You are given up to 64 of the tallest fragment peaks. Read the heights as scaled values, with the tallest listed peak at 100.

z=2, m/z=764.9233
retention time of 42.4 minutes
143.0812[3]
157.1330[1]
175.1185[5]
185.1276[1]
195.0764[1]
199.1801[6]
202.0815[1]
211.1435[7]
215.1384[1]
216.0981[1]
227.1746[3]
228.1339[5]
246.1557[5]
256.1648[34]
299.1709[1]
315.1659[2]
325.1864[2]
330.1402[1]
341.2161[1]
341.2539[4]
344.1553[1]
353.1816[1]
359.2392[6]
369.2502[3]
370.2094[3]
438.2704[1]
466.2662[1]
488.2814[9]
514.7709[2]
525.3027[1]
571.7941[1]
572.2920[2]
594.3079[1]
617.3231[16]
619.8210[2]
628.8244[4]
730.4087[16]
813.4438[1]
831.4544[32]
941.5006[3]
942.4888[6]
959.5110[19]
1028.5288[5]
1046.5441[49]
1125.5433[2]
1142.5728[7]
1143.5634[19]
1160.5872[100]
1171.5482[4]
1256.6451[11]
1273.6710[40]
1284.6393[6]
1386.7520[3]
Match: AAIINSQTIEEIAR, probability 99%
PTMs: none; Elemental formula: C65H113N19O23; Monoisotopic mass: 1527.8257 Da; Error: +4.2 ppm; Intensity explained: 92%; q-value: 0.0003; Observed mass: 1527.832 Da; Residues the ladder does not order: none
Annotation:
143.0812	b2
157.1330	int AI-CO
175.1185	y1
185.1276	int AI
199.1801	int II-CO
202.0815	int NS
215.1384	int TI
216.0981	int SQ
227.1746	int II
228.1339	int IN
246.1557	y2
256.1648	b3
315.1659	int INS
330.1402	int NSQ
341.2161	int IIN
341.2539	a4
359.2392	y3
369.2502	b4
466.2662	b5-NH3
488.2814	y4
514.7709	y9-H2O²⁺
571.7941	y10-H2O²⁺
617.3231	y5
628.8244	y11-NH3²⁺
730.4087	y6
813.4438	y7-H2O
831.4544	y7
941.5006	y8-H2O
942.4888	y8-NH3
959.5110	y8
1028.5288	y9-H2O
1046.5441	y9
1142.5728	y10-H2O
1143.5634	y10-NH3
1160.5872	y10
1256.6451	y11-NH3
1273.6710	y11
1386.7520	y12

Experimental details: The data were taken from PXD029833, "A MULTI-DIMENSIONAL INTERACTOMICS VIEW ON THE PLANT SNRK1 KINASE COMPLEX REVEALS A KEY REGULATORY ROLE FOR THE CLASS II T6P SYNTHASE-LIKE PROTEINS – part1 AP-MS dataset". The sample under study is from Arabidopsis thaliana. Protease used: trypsin.